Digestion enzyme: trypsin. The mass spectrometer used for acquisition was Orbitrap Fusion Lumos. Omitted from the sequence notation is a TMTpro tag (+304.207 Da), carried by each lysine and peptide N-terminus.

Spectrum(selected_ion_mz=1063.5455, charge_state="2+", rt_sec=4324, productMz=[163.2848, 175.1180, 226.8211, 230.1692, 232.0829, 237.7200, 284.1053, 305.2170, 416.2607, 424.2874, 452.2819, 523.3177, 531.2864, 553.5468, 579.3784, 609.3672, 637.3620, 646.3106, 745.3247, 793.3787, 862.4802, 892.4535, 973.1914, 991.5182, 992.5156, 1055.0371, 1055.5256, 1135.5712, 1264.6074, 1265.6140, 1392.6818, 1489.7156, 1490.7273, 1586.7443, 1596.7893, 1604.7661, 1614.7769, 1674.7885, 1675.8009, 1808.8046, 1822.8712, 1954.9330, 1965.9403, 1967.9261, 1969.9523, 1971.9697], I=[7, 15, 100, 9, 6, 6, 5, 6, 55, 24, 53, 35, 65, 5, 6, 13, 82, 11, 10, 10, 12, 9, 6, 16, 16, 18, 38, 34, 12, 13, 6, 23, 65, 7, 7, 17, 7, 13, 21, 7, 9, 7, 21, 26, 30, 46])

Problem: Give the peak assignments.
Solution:
175.1180: y1
416.2607: y3
531.2864: y4
646.3106: y5
793.3787: y6
892.4535: y7
1264.6074: y11
1392.6818: y12
1489.7156: y13
1674.7885: y15
452.2819: b1
523.3177: b2
637.3620: b3
862.4802: b5
991.5182: b6
1135.5712: b8
1586.7443: y14-NH3
424.2874: a1
609.3672: a3
1055.0371: p-NH3^2
992.5156: b6 M+1
1265.6140: y11 M+1
1675.8009: y15 M+1

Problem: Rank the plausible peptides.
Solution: FANPQEGSVVFDDQIR
ID confidence: 0.99

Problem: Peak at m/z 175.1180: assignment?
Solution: Identity of m/z 175.1180: y1 - the last residue (R), charge 1+.

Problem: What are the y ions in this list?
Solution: y1, y3, y4, y5, y6, y7, y11, y12, y13 and y15.

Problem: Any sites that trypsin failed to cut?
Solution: None were missed.

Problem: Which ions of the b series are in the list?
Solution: b1, b2, b3, b5, b6 and b8.